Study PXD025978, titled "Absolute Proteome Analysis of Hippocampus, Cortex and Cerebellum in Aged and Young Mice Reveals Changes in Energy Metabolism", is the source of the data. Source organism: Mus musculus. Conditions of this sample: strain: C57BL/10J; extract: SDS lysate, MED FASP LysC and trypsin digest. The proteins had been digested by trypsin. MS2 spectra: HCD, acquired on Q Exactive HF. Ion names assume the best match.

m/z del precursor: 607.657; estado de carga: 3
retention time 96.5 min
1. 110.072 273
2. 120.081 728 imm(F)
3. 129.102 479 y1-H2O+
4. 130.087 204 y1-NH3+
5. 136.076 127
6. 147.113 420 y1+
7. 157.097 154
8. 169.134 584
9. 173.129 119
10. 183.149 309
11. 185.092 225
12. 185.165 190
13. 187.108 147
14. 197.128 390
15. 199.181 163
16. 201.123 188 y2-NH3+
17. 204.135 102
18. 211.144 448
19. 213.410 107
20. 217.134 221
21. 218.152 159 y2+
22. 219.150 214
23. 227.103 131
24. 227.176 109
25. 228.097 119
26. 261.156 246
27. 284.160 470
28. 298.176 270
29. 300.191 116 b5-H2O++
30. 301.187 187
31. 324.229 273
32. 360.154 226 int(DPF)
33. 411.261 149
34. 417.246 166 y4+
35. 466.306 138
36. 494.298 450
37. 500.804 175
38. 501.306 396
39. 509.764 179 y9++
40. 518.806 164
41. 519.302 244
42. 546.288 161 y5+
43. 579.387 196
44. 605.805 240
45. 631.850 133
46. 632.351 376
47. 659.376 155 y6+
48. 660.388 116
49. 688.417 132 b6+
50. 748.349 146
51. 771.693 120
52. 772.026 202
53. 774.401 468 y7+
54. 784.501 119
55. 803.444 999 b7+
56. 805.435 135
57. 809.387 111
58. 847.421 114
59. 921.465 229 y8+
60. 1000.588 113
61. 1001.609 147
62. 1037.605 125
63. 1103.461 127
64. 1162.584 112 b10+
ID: IRLFSADPFDLEAQAK
Confidence: almost certain
Also possible: nothing close
Modified residues: none | Bond coverage: 9 of 15 | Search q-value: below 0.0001 | Protein: Protein DDI1 homolog 2 (Ddi2, A2ADY9) | Location: 190-205 | Protein's organism: Mus musculus | Observed mass: 1819.949 Da | Residues whose order the peaks leave open: I1-A6, A13-Q14